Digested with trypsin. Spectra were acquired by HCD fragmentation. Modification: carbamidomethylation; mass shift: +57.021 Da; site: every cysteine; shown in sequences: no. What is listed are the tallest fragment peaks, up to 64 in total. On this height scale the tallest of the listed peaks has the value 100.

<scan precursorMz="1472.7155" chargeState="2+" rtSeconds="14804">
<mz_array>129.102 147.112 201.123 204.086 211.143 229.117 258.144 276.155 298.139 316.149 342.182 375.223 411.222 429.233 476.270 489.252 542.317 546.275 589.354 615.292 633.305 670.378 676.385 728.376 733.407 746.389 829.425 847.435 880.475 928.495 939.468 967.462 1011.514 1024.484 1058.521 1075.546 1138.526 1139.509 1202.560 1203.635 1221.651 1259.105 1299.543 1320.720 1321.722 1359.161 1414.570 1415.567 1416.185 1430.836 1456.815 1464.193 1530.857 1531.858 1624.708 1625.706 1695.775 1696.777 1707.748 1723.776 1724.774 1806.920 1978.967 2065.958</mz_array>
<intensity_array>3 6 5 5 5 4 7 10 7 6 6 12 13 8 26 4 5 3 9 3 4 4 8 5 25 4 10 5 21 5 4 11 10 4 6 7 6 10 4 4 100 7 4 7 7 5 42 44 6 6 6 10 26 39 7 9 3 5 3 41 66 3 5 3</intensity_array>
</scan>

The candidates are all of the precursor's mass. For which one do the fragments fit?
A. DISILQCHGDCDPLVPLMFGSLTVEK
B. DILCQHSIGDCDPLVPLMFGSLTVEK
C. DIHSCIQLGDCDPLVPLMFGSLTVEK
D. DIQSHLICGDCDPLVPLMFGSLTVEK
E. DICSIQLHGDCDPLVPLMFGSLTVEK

(A)

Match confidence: 0.99
Fragment ions: 129.102 -> y1-H2O | 147.112 -> y1 | 201.123 -> a2 | 211.143 -> int PL | 229.117 -> b2 | 258.144 -> y2-H2O | 276.155 -> y2 | 298.139 -> b3-H2O | 316.149 -> b3 | 342.182 -> int PLM | 375.223 -> y3 | 411.222 -> b4-H2O | 429.233 -> b4 | 476.270 -> y4 | 489.252 -> int PLMF | 542.317 -> b5 | 546.275 -> int PLMFG | 589.354 -> y5 | 633.305 -> int PLMFGS | 670.378 -> b6 | 676.385 -> y6 | 733.407 -> y7 | 880.475 -> y8 | 939.468 -> a8 | 967.462 -> b8 | 1011.514 -> y9 | 1024.484 -> b9 | 1139.509 -> b10 | 1203.635 -> y11-H2O | 1221.651 -> y11 | 1299.543 -> b11 | 1320.720 -> y12 | 1321.722 -> y12 isotope | 1414.570 -> b12 | 1415.567 -> b12 isotope | 1464.193 -> p-NH3²⁺ | 1530.857 -> y14 | 1531.858 -> y14 isotope | 1624.708 -> b14 | 1625.706 -> b14 isotope | 1695.775 -> a15 | 1696.777 -> a15 isotope | 1723.776 -> b15 | 1724.774 -> b15 isotope